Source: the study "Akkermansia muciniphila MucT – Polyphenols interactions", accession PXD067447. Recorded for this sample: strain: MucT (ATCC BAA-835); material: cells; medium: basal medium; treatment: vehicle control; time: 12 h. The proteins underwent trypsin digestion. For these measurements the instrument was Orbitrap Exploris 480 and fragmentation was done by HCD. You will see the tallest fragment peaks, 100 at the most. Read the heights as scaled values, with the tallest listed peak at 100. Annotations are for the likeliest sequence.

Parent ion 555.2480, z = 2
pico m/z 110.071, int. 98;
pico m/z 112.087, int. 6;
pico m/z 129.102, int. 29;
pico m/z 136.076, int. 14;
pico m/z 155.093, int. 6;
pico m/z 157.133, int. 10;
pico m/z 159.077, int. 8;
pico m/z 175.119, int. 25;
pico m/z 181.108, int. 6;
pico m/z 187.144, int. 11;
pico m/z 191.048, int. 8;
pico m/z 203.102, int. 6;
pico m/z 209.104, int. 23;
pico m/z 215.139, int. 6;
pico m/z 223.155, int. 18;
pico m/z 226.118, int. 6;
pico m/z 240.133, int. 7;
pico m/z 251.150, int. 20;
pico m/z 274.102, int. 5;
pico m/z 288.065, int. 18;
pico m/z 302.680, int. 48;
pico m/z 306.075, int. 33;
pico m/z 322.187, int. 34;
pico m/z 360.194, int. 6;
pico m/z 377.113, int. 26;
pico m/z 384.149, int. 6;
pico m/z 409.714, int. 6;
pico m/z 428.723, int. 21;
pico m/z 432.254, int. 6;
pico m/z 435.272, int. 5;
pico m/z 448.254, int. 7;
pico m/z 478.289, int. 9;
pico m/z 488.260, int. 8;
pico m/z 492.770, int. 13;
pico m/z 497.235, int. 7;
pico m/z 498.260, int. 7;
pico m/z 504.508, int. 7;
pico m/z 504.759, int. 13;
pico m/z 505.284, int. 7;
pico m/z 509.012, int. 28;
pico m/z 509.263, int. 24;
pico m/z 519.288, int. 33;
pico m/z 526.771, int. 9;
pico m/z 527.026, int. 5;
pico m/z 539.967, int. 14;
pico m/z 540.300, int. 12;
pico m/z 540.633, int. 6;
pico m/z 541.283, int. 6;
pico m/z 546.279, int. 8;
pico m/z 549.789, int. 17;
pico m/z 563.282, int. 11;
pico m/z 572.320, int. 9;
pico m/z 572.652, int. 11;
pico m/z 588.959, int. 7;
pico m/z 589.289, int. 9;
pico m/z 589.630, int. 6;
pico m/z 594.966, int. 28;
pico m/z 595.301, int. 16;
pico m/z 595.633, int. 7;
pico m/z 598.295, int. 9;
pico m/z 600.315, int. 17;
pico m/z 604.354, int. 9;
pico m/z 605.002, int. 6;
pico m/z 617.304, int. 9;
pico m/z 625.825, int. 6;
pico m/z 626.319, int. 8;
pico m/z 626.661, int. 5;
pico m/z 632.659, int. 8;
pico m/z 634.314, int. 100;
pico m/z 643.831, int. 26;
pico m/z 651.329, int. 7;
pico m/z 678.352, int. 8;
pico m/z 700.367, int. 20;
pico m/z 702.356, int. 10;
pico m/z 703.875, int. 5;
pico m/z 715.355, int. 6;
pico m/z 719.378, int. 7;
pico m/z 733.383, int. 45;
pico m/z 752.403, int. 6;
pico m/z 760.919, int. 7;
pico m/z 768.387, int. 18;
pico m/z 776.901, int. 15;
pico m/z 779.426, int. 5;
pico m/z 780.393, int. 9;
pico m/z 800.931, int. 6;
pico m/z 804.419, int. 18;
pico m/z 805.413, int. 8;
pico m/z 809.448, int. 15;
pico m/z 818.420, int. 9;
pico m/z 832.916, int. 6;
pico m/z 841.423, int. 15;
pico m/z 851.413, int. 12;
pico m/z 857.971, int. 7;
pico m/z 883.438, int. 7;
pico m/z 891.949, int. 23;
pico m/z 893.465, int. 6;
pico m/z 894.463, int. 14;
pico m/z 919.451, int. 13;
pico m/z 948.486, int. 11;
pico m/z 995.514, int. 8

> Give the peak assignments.
175.119 is y1 | 432.254 is y4 | 519.288 is y5 | 634.314 is y6 | 733.383 is y7 | 804.419 is y8 | 919.451 is y9 | 191.048 is b2 | 306.075 is b3 | 377.113 is b4 | 288.065 is b3-H2O | 274.102 is internal SDA | 112.087 is Imm-R-NH3

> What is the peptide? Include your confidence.
CSDAVDSAVSR (confident, 99%)

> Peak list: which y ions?
y1, y4, y5, y6, y7, y8 and y9.

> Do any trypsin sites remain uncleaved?
Zero missed sites.